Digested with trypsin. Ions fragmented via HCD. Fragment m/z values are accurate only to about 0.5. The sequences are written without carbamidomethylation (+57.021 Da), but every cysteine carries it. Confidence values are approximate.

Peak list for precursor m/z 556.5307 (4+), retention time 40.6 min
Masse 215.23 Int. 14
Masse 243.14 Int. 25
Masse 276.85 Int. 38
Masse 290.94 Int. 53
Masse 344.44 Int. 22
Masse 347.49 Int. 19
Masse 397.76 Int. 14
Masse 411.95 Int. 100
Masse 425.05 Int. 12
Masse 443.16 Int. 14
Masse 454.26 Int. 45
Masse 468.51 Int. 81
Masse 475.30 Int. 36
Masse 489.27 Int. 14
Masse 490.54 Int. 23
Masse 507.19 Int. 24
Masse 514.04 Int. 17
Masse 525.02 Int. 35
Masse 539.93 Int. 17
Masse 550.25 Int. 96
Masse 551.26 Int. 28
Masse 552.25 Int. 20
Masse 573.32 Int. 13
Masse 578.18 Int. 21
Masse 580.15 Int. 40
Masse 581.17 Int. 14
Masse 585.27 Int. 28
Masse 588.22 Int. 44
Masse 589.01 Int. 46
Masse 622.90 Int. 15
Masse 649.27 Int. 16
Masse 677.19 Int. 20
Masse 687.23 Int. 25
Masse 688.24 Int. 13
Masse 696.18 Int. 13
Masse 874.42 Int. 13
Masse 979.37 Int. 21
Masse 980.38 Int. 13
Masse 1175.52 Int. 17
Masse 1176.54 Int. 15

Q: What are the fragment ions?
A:
- 550.25: y4
- 687.23: y5
- 979.37: y7
- 539.93: y8++
- 1175.52: y9
- 588.22: y9++
- 677.19: y16+++
- 696.18: y17+++
- 443.16: b4
- 580.15: b5
- 290.94: b5++
- 411.95: b7++
- 525.02: b9++
- 573.32: b10++
- 622.90: b11++
- 425.05: b4-H2O
- 551.26: y4 iso1
- 581.17: b5 iso1
- 688.24: y5 iso1
- 980.38: y7 iso1
- 1176.54: y9 iso1

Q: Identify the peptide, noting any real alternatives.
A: HGFTHIELLPVYEHPYDR [0.99]

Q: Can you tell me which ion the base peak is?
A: Peak at m/z 411.95, assigned b7++: the first 7 residues (HGFTHIE), charge 2+.

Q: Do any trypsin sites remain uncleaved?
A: It has none.